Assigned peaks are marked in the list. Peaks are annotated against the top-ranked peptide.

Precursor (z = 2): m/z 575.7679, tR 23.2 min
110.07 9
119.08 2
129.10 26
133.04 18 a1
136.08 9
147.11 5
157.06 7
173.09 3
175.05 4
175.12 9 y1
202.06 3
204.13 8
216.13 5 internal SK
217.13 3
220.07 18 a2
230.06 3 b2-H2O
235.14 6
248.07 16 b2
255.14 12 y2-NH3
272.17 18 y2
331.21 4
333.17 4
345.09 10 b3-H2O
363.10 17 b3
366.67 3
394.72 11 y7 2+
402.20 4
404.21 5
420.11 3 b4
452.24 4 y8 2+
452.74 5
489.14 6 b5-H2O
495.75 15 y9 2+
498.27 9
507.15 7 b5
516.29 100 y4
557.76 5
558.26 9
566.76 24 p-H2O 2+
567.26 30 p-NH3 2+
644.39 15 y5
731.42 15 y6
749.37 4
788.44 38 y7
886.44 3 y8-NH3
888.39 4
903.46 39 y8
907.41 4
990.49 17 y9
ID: C[Carbamidomethyl]SDGSKPFPR (almost certain, 99%)
PTMs: carbamidomethylation on C1 | Chemical formula: C48H75N15O16S | Calculated monoisotopic mass: 1149.5237 Da | Matched intensity: 76% | Backbone bonds with an ion: 8 of 9 | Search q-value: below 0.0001 | Protein's organism: Homo sapiens | Neutral mass: 1149.521 Da | Residues the ladder does not order: P7-F8

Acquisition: Sample from Homo sapiens. Conditions of this sample: material: retinal pigment epithelium, organelle-enriched fraction; clinical group: no AMD (Minnesota Grading System stage 1). The proteins underwent trypsin digestion. Acquired on Orbitrap Fusion Lumos.